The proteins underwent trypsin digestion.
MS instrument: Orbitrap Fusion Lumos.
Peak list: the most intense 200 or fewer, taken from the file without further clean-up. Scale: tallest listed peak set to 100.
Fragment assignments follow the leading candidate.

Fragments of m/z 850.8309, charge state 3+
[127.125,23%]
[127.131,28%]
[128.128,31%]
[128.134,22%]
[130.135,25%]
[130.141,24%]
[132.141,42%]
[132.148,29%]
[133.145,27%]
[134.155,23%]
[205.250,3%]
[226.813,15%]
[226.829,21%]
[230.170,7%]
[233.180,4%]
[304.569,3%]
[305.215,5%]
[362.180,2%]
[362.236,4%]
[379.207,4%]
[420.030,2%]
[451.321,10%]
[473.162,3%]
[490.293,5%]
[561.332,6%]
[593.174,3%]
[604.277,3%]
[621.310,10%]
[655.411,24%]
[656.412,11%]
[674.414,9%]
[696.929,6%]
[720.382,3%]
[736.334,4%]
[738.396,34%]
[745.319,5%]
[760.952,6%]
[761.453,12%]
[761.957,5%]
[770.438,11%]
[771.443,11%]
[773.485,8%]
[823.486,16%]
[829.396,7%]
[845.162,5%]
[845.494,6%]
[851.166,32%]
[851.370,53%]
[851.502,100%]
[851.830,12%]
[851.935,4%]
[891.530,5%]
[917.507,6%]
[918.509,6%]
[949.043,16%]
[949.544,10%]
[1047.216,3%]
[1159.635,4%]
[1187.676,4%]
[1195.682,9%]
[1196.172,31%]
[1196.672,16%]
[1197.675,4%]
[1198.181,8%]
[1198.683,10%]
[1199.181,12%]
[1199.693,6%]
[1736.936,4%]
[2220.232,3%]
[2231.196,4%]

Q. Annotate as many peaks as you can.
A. tag reporter = 127.125, tag reporter = 127.131, tag reporter = 128.128, tag reporter = 128.134, tag reporter = 130.135, tag reporter = 130.141, tag reporter = 132.141, tag reporter = 132.148, tag reporter = 133.145, tag reporter = 134.155, intact tag = 305.215, b1 = 362.236, y1 = 451.321, b2 = 490.293, b3 = 561.332, y3 = 655.411, y3 13C = 656.412, b4 = 674.414, b9^2 = 760.952, y4 = 770.438, b5 = 773.485, parent-NH3^3 = 845.162, parent-NH3^3 13C = 845.494, y5 = 917.507, y5 13C = 918.509, y7 = 1159.635

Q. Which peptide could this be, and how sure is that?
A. (+304.21)-GQALVGK(+304.21)EEIFN(+0.98)GFK(+304.21)
Match confidence: 99%
Not ruled out: none

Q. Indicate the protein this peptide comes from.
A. Uncharacterized protein (Bd0147, Q6MRE0), residues 186 to 200.